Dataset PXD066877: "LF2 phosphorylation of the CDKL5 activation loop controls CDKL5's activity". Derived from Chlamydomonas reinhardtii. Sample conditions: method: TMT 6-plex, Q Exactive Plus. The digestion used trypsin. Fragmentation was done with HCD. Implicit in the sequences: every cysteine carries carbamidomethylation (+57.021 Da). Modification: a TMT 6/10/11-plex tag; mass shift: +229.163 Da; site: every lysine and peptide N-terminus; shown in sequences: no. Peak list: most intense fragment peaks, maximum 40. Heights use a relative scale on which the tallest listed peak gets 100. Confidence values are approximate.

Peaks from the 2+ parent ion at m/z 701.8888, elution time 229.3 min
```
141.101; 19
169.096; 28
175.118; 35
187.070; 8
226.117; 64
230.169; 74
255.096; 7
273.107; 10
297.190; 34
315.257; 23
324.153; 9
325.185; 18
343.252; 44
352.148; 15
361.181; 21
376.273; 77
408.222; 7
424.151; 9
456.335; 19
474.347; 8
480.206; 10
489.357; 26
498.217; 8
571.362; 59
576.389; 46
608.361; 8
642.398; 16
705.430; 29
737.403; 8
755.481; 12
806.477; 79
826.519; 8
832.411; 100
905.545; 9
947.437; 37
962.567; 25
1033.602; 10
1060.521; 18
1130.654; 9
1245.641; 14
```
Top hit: LIN(+0.98)ALASEGER
ID confidence: 99%
Formula: C57[13C]4H104N15[15N]O21 | Precursor error: -2.6 ppm | Matched intensity: 44% | Bond coverage: 8 of 10 | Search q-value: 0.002 | Neutral mass: 1401.763 Da | Residues whose order the peaks leave open: S7-E8, G9-E10
What each peak is:
175.118	y(1)
230.169	tag ion
315.257	a(1)
343.252	b(1)
361.181	y(3)
456.335	b(2)
571.362	b(3)
642.398	b(4)
755.481	b(5)
826.519	b(6)
832.411	y(8)
947.437	y(9)
1060.521	y(10)